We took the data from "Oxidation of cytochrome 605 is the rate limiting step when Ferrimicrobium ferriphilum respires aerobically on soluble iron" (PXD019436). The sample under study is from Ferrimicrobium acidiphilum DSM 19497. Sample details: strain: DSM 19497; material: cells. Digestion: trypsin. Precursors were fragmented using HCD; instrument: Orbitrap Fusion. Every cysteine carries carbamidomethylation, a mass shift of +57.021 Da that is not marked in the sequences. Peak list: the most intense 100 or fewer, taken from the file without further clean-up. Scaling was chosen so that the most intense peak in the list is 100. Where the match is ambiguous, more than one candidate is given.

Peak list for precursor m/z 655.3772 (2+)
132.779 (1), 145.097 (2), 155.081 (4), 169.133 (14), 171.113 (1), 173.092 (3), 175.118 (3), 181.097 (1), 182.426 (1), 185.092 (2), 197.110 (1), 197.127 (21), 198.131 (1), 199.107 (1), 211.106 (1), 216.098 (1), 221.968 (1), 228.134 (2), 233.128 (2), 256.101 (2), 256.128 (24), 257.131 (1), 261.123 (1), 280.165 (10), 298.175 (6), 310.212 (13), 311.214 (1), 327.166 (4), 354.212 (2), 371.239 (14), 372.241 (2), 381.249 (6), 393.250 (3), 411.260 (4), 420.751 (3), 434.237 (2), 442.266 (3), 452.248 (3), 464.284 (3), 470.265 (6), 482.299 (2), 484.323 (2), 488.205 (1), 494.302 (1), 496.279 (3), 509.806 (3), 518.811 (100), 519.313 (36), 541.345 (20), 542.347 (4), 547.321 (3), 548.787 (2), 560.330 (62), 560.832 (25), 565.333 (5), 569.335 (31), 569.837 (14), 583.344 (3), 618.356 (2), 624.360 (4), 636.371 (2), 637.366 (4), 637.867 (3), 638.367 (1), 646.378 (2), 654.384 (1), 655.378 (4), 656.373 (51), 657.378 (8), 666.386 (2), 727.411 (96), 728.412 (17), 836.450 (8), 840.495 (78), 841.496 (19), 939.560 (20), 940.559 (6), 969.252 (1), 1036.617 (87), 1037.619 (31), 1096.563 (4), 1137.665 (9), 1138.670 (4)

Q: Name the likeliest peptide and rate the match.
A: ATTPVIAN[Deamidated]GIPVR
P(correct): 0.99
Could also be: nothing close

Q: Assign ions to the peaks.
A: 145.097 = a2, 155.081 = b2-H2O, 169.133 = int PV-CO, 171.113 = int GI, 173.092 = b2, 175.118 = y1, 181.097 = int TP-H2O, 197.127 = int PV, 198.131 = int PV+i, 199.107 = int TP, 256.128 = b3-H2O, 257.131 = b3-H2O+i, 280.165 = int TPV-H2O, 298.175 = int TPV, 310.212 = int PVI, 311.214 = int PVI+i, 354.212 = y3-NH3, 371.239 = y3, 372.241 = y3+i, 381.249 = int PVIA, 411.260 = int TPVI, 420.751 = y8^2, 442.266 = a5, 452.248 = b5-H2O, 470.265 = b5, 484.323 = y4, 496.279 = int PVIAN[Deamidated], 518.811 = y10^2, 519.313 = y10^2+i, 541.345 = y5, 542.347 = y5+i, 560.330 = y11-H2O^2, 560.832 = y11-H2O^2+i, 565.333 = b6-H2O, 569.335 = y11^2, 569.837 = y11^2+i, 583.344 = b6, 636.371 = b7-H2O, 646.378 = precursor-H2O^2, 655.378 = precursor^2, 727.411 = y7, 728.412 = y7+i, 840.495 = y8, 841.496 = y8+i, 939.560 = y9, 940.559 = y9+i, 1036.617 = y10, 1037.619 = y10+i, 1137.665 = y11, 1138.670 = y11+i

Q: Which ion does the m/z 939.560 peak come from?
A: The ion observed at m/z 939.560 is y9. It represents the last 9 residues (VIANGIPVR), charge 1+.

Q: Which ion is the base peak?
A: Peak at m/z 518.811, assigned y10^2: the last 10 residues (PVIANGIPVR), charge 2+.

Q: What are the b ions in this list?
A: b2, b5 and b6.

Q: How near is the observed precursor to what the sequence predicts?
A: Error -0.2 ppm vs. calculated m/z 655.3774.